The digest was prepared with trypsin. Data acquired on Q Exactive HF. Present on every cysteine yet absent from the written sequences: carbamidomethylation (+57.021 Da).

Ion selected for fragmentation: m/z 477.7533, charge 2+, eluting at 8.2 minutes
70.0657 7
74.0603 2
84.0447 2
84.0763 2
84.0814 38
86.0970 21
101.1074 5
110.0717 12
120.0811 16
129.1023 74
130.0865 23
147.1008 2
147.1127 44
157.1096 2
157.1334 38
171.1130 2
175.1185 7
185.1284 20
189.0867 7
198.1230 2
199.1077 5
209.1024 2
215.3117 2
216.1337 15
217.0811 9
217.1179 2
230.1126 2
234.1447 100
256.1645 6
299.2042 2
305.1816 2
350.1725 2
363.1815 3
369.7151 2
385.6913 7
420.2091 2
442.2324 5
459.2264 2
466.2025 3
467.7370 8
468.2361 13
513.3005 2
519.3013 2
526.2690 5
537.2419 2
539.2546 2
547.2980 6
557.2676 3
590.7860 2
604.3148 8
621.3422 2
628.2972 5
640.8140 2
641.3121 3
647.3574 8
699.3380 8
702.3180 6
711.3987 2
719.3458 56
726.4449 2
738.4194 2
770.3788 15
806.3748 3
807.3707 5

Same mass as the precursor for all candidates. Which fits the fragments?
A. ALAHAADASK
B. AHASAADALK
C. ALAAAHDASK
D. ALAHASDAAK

C - ALAAAHDASK.

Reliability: 99%
Fragment matches: 234.1447 is y2, 129.1023 is y1-H2O, 147.1127 is y1, 84.0814 is immonium K-NH3, 157.1334 is a2, 130.0865 is y1-NH3, 86.0970 is immonium L/I, 185.1284 is b2, 770.3788 is y8, 216.1337 is y2-H2O, 110.0717 is immonium H, 699.3380 is y7, 385.6913 is y8++, 256.1645 is b3, 628.2972 is y6, 101.1074 is immonium K, 442.2324 is y9++, 557.2676 is y5, 420.2091 is y4, 539.2546 is y5-H2O, 217.1179 is y2-NH3, 305.1816 is y3, 350.1725 is y7++, 209.1024 is internal-AH